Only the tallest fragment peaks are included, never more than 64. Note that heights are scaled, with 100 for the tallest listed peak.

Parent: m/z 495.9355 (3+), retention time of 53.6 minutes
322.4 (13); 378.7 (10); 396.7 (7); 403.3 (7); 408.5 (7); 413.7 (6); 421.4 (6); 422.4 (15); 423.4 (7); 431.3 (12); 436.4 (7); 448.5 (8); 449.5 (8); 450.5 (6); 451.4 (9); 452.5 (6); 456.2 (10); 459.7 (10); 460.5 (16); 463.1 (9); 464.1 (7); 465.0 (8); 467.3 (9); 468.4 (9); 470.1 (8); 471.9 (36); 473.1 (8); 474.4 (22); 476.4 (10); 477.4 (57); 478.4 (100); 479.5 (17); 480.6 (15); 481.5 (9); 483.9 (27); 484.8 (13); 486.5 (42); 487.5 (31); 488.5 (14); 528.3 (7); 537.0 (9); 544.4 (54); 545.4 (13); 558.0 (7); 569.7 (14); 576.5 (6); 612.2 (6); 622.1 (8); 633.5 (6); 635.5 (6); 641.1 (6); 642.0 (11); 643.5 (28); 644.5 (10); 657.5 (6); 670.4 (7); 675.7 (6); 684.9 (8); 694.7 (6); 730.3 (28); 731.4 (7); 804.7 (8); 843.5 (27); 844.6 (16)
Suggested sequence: ADVQNSDIVINLGK (0.99)
Chemical formula: C63H108N18O23; Monoisotopic mass: 1484.7835 Da; Explained intensity: 31%; Observed mass: 1484.785 Da; Termini: one end was not made by the enzyme
Fragment assignments: 322.4 y_6++, 378.7 y_7++, 422.4 b_8++, 431.3 y_4, 436.4 y_8++, 471.9 b_9++, 528.3 b_5, 537.0 y_10++, 544.4 y_5, 545.4 y_5 isotope, 643.5 y_6, 644.5 y_6 isotope, 730.3 b_7, 731.4 b_7 isotope, 843.5 b_8, 844.6 b_8 isotope

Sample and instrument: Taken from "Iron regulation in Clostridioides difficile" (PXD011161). Organism: Clostridioides difficile 050-P50-2011. Sample conditions: material: cells (cytoplasmic proteome); genotype: wild type; treatment: low iron; dose: 0.2 µM iron; time: exponential growth phase; medium: Clostridium difficile minimal medium (CDMM). The digestion used trypsin. Tandem mass spectra were obtained on LTQ Orbitrap Elite by means of CID fragmentation. Expect fragment mass errors of up to 0.5 m/z.